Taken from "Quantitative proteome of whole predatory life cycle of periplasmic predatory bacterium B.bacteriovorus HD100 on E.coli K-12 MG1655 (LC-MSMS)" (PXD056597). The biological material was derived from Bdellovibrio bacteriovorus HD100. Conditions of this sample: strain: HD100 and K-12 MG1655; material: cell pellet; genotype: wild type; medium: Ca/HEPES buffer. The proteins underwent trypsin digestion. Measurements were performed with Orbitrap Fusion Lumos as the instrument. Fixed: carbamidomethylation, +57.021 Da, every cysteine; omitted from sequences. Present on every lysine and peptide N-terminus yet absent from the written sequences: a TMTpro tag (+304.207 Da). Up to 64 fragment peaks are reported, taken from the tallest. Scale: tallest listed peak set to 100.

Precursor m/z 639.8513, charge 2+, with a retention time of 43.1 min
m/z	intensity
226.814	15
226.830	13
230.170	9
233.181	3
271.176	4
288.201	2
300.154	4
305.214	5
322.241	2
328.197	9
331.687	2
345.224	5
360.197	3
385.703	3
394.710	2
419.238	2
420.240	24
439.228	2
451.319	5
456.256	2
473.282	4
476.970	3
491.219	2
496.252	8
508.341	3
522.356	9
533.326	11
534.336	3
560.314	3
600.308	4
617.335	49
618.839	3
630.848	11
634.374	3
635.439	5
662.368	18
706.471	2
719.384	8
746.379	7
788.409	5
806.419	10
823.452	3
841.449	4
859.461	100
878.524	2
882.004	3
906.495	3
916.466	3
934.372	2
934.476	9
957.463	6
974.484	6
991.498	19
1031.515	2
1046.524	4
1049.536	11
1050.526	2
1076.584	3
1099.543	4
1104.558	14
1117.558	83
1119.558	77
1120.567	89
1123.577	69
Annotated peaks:
271.176: y2-NH3
288.201: y2
300.154: int(LEG)
305.214: whole tag
328.197: y3-NH3
345.224: y3
420.240: b1
456.256: y4-NH3
473.282: y4
533.326: b2
560.314: y5
600.308: y6-NH3
617.335: y6
630.848: p-H2O++
634.374: a3
662.368: b3
719.384: b4
746.379: y7
788.409: b5-H2O
806.419: b5
841.449: y8-H2O
859.461: y8
916.466: b6-H2O
934.476: b6
991.498: b7
Sequences that fit:
#1 DLEGSQGLR - confident
Modified residues: only the fixed ones
Molecular formula: C47[13C]7H92N14[15N]2O19
Theoretical neutral mass: 1277.6900 Da
Intensity explained: 40%
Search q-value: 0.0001
From protein: PilZ domain-containing protein (Bd2059, Q6MLF2)
Residues: 179-187
Organism: Bdellovibrio bacteriovorus
Order taken from the database: L8-R9